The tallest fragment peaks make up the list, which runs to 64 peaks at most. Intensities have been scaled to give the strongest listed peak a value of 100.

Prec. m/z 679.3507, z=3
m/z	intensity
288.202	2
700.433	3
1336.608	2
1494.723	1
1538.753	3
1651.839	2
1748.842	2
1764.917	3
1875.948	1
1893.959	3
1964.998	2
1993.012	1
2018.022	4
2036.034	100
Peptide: AAELIANSLATAGDGLIELR with a calcium ion in place of two protons (+37.947 Da); the site is not settled - low
Neutral mass: 2035.030 Da
Annotated peaks:
288.202	2	y(2)
700.433	3	y(6)
1336.608	2	b(14)
1494.723	1	n/a
1538.753	3	y(15)
1651.839	2	y(16)
1748.842	2	b(18)
1764.917	3	y(17)
1875.948	1	y(18)-H2O
1893.959	3	y(18)
1964.998	2	y(19)
1993.012	1	n/a
2018.022	4	n/a
2036.034	100	precursor

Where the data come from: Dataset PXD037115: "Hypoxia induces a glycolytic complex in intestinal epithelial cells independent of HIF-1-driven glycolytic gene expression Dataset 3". Species: Homo sapiens. Experimental condition: strain: Caco-2; material: cells. Proteolysis: trypsin. The measurements were made on Q Exactive. The software merged each recognised isotope cluster into one peak at charge 1.